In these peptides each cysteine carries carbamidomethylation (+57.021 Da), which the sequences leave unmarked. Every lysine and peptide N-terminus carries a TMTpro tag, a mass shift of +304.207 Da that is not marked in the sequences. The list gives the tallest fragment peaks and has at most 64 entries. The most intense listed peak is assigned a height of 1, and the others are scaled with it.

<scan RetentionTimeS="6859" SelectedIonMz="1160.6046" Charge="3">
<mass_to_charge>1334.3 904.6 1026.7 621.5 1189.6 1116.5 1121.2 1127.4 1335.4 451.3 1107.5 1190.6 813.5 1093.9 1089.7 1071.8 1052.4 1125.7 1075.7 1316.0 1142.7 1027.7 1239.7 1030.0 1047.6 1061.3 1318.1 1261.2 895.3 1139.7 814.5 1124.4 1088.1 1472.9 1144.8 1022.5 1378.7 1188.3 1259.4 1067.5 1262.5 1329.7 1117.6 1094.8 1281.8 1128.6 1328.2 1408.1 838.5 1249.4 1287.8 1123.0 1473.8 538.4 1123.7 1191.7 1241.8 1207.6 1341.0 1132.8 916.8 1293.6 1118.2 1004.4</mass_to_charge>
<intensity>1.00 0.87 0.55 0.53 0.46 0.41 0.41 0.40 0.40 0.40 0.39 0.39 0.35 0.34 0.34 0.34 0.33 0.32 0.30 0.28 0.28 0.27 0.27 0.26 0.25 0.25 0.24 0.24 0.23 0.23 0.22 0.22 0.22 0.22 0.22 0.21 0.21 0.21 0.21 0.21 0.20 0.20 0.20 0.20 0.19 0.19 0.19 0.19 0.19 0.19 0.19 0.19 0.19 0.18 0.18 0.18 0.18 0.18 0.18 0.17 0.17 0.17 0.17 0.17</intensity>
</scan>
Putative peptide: MLIVADGANPWSISSCDAFLNVFQSK selected as M+1
P(correct): 45%
Also possible: MLIVADGAN(+0.98)PWSISSCDAFLNVFQSK, probability 20%; MLIVADGANPWSISSCDAFLN(+0.98)VFQSK, probability 10%; another sequence or form, probability 25%
Peak labels for the first candidate:
mz,ion
451.3,y1
538.4,y2
813.5,y4
814.5,y4 isotope
1026.7,y6
1027.7,y6 isotope
1047.6,a8
1075.7,b8
1088.1,b18-18^2+ or y16-18^2+
1139.7,y7
1189.6,b9
1190.6,b9 isotope
1472.9,y10 or b11

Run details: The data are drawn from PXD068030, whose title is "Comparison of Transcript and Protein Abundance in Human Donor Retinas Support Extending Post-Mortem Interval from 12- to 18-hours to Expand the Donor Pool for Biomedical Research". The sample comes from Homo sapiens. Conditions of this sample: material: retina (macular punch inferior to fovea); mixed in multiplex: post-mortem interval 12 h and 18 h, 7 donors; fraction: high pH fraction 40% acetonitrile. Proteolytic enzyme: trypsin. The instrument was Orbitrap Eclipse, and the fragmentation method was CID. Fragment masses are of low resolution, good to about 0.5 m/z.